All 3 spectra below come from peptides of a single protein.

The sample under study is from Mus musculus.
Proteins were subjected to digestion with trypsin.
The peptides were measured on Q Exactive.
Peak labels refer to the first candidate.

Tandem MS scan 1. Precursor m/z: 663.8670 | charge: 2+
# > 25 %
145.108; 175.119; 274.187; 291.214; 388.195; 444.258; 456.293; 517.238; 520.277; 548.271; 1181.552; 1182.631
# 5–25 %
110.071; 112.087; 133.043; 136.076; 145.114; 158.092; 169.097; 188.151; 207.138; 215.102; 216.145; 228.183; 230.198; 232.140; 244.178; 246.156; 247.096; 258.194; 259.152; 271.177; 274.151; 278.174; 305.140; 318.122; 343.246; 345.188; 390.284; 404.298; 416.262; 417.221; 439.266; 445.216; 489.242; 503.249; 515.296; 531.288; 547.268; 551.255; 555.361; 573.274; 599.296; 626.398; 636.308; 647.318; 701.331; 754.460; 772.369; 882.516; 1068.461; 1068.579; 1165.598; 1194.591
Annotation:
175.119 y1
145.108 intact tag
456.293 y4
158.092 y1-NH3
439.266 y4-NH3
445.216 b3
701.331 b5
573.274 b4
1068.579 y10
772.369 b6
626.398 y6
882.516 y8
259.152 b1
271.177 y2-NH3
754.460 y7
555.361 y5
417.221 a3
112.087 imm R-NH3
Possible identities:
* (+144.10)-NGEQQAVPALR [0.99]

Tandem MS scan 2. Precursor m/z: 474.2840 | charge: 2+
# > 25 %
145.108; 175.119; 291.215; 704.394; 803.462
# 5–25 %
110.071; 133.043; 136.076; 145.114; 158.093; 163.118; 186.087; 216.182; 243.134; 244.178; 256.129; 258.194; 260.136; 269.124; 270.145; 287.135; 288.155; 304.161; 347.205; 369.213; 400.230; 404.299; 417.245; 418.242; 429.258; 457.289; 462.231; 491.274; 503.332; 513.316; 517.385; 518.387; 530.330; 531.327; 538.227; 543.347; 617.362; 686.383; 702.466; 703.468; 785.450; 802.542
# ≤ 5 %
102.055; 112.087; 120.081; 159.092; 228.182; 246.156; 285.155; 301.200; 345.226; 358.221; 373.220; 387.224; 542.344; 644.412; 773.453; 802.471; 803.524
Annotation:
704.394 y6
175.119 y1
145.108 intact tag
513.316 b4-H2O
418.242 b3
531.327 b4
216.182 a1
158.093 y1-NH3
270.145 int SSL-H2O
244.178 b1
287.135 y2-NH3
617.362 y5
400.230 b3-H2O
503.332 a4
288.155 int SSL
530.330 y4
417.245 y3
304.161 y2
686.383 y6-H2O
102.055 imm E
773.453 b6
112.087 imm R-NH3
644.412 b5
Possible identities:
* (+144.10)-VSSLIER [0.99]

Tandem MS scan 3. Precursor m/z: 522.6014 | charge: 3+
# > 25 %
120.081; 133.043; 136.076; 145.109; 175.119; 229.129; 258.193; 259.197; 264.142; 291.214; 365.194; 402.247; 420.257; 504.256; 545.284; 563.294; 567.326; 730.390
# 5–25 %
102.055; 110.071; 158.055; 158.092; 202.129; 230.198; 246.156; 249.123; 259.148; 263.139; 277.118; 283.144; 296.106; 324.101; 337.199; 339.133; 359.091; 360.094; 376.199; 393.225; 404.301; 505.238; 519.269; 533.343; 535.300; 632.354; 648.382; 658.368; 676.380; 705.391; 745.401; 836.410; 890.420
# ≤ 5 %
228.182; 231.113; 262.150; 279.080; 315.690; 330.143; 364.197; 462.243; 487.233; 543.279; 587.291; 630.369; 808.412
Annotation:
136.076 imm Y
291.214 y1
545.284 b4-H2O
567.326 y3
420.257 y2
145.109 intact tag
365.194 b2
120.081 imm F
563.294 b4
133.043 imm C(cam)
730.390 y4
402.247 y2-H2O
296.106 int C(+57.02)Y-CO
676.380 b5
249.123 int FE-CO
890.420 y5
648.382 a5
658.368 b5-H2O
337.199 a2
836.410 b6
277.118 int FE
202.129 b1
324.101 int C(+57.02)Y
535.300 a4
102.055 imm E
808.412 a6
462.243 b3
Possible identities:
* (+144.10)-GYPTIC(+57.02)YFEK(+144.10) [0.99]

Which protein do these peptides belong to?
Protein disulfide-isomerase A5 (Pdia5, Q921X9).

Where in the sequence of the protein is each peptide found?
VSSLIER (24-30), GYPTICYFEK (224-233), NGEQQAVPALR (358-368).

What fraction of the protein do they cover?
The coverage comes to 28 of 517 residues, or 5%.